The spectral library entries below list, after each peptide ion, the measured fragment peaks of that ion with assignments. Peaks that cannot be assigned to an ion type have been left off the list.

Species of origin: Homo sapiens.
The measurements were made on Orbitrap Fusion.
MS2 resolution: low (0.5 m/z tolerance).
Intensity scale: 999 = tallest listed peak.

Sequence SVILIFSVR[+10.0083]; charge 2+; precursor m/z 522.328
[159.14, 999] "a2"
[631.40, 978] "y5"
[744.44, 943] "y6"
[857.51, 702] "y7"
[518.33, 650] "y4"
[187.09, 647] "b2"
[300.19, 385] "b3"
[745.41, 376] "y6 13C"
[858.52, 362] "y7 13C"
[632.39, 310] "y5 13C"
[185.11, 241] "y1"
[120.17, 167] "imm F"
[371.23, 152] "y3"
[519.26, 147] "y4 13C"
[500.29, 110] "y4-18"
[353.18, 80] "y3-18"
[413.23, 79] "b4"
[266.16, 72] "y2-18"
[284.23, 71] "y2"
[167.09, 45] "y1-18"
[395.23, 43] "b4-18"
[282.17, 37] "b3-18"
[859.55, 33] "b8"
[385.25, 32] "a4"
[613.36, 31] "y5-18"
[726.40, 30] "y6-18"
Match probability: 99%